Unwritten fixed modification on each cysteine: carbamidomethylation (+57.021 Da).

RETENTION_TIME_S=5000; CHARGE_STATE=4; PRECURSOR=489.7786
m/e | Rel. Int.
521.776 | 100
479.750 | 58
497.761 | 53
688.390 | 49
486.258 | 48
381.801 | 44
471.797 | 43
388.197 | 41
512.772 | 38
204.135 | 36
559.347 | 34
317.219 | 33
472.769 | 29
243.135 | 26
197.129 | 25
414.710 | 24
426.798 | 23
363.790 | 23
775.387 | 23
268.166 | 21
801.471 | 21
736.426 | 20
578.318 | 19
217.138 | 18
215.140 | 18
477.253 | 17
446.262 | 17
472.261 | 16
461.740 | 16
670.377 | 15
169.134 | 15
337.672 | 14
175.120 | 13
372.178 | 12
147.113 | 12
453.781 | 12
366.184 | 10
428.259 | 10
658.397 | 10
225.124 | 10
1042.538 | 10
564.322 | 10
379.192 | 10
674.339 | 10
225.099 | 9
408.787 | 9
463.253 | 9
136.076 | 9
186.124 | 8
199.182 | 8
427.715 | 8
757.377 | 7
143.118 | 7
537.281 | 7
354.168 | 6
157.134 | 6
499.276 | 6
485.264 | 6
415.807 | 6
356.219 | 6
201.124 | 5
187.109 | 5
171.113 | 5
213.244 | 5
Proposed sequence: HSAQIHTPVAIIELELGK, secure
Monoisotopic mass: 1955.0840 Da | Precursor mass error: +0.7 ppm | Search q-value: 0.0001 | Measured neutral mass: 1955.085 Da | Order taken from the database: H1-S2, A3-I5, P8-V9
Peak labels: 521.776: b10++, 688.390: y6, 486.258: b9++, 388.197: b7++, 512.772: b10-H2O++, 204.135: y2, 559.347: y5, 317.219: y3, 243.135: int IE, 197.129: int PV, 775.387: b7, 268.166: int PVA, 801.471: y7, 578.318: b11++, 215.140: int IE-CO, 477.253: b9-H2O++, 446.262: y4, 670.377: y6-H2O, 169.134: int PV-CO, 337.672: b6++, 372.178: int ELE, 147.113: y1, 225.124: int IE-H2O, 1042.538: b10, 379.192: b7-H2O++, 674.339: b6, 225.099: b2, 186.124: y2-H2O, 427.715: b8-H2O++, 757.377: b7-H2O, 143.118: int VA-CO, 537.281: b5, 354.168: int ELE-H2O, 485.264: int IELE, 356.219: int IIE, 187.109: y2-NH3, 171.113: int VA

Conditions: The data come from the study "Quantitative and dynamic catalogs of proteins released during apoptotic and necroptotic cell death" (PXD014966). organism=Homo sapiens. Sample conditions: time: 1 h; method: label-free. The digest was prepared with trypsin. Fragmentation | HCD.